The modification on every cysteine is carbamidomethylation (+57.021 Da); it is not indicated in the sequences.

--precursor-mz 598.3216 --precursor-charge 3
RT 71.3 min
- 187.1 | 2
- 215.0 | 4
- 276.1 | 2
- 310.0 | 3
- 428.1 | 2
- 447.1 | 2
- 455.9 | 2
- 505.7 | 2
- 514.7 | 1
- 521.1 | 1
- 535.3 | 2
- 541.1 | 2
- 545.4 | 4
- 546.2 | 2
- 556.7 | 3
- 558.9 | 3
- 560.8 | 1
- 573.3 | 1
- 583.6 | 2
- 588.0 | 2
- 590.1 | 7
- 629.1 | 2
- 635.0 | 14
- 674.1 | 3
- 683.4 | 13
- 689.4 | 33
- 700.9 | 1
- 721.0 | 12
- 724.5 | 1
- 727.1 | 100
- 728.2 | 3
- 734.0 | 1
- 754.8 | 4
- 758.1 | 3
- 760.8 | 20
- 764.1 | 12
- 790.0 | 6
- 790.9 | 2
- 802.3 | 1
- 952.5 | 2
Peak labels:
ion	m/z
y_14^2	790.0
b_2	215.0
a_2	187.1
Sequence: TIYTAPLDMLQVTQAK
Assignment confidence: 45%
Could also be: TIYTAPLDMIQVTQAK [45%]
These differ only by I and L, which have the same mass.
Precursor neutral mass: 1791.943 Da

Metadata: Enzymatic digestion was performed using trypsin. The data were collected using CID fragmentation. Fragment m/z values are accurate only to about 0.5.